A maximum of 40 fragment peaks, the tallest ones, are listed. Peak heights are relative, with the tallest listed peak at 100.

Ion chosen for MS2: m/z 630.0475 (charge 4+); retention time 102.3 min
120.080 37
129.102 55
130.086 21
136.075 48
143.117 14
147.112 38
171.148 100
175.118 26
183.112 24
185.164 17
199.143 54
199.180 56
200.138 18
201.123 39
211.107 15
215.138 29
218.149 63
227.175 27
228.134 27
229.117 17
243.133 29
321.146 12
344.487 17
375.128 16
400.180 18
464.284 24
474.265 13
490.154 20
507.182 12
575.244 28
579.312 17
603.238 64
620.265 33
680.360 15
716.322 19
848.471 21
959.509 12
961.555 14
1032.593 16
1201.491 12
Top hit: IDGNYGIILEVNC(gsh)QTDFVAK (prob. 35%)
Neutral mass: 2516.161 Da
Peak identities:
- 603.238: b(6)-NH3
- 218.149: y(2)
- 199.180: int II-CO
- 129.102: y(1)-H2O
- 136.075: imm Y
- 201.123: a(2)
- 147.112: y(1)
- 120.080: imm F
- 620.265: b(6)
- 215.138: int LE-CO
- 243.133: int LE
- 227.175: int II
- 464.284: y(4)
- 130.086: y(1)-NH3
- 716.322: b(7)-NH3
- 200.138: y(2)-H2O
- 400.180: b(4)
- 579.312: y(5)
- 229.117: b(2)
- 680.360: y(6)
- 211.107: b(2)-H2O
- 959.509: b(9)

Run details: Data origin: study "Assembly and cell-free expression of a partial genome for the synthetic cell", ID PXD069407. A multicistronic plasmid carrying several genes relevant to a synthetic cell, forming a partial minimal genome, was expressed in the recombinant PURE cell-free system. Sample conditions: material: cell-free expression reaction (PURE system); time: 16 h at 37 °C; extract: tryptic digest. The digesting enzyme was trypsin. The mass spectrometer used for acquisition was Q Exactive.